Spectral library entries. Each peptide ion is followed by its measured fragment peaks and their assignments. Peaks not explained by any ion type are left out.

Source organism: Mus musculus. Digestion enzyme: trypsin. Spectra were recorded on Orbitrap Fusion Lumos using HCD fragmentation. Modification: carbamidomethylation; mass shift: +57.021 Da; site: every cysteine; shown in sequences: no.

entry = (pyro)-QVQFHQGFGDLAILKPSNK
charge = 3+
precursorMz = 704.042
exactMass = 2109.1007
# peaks
120.080, int 11 <immonium F>
129.102, int 40 <y1-H2O>
130.086, int 12 <y1-NH3>
147.112, int 31 <y1>
183.112, int 11 <a2>
199.180, int 47 <int IL-CO>
211.108, int 8 <b2>
227.175, int 40 <int IL>
242.186, int 13 <int LK>
339.166, int 32 <b3>
400.254, int 9 <y7++>
427.229, int 13 <y4-H2O>
428.219, int 12 <y4-NH3>
435.775, int 17 <y8++>
445.241, int 100 <y4>
492.316, int 10 <y9++>
573.336, int 39 <y5>
595.301, int 9 <a5>
623.295, int 15 <b5>
686.420, int 60 <y6>
751.353, int 19 <b6>
799.504, int 41 <y7>
808.376, int 15 <b7>
870.543, int 35 <y8>
955.443, int 11 <b8>
1127.491, int 85 <b10>
1240.582, int 14 <b11>
1311.610, int 27 <b12>
Estimated probability: 0.99

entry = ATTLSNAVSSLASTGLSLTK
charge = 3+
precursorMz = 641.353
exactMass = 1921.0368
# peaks
145.097, int 12 <a2>
147.112, int 13 <y1>
173.091, int 19 <b2>
248.160, int 21 <y2>
256.129, int 30 <b3-H2O>
273.118, int 14 <int SNA>
361.243, int 11 <y3>
369.215, int 9 <b4-H2O>
372.189, int 8 <int SNAV>
448.277, int 31 <y4>
561.359, int 11 <y5>
618.382, int 70 <y6>
659.339, int 34 <b7>
719.430, int 29 <y7>
740.393, int 14 <b8-H2O>
758.405, int 9 <b8>
788.452, int 9 <y8-H2O>
806.463, int 98 <y8>
859.489, int 15 <y9-H2O>
877.501, int 100 <y9>
914.465, int 11 <b10-H2O>
990.583, int 14 <y10>
1077.613, int 9 <y11>
1146.634, int 8 <y12-H2O>
1164.648, int 27 <y12>
Estimated probability: 0.99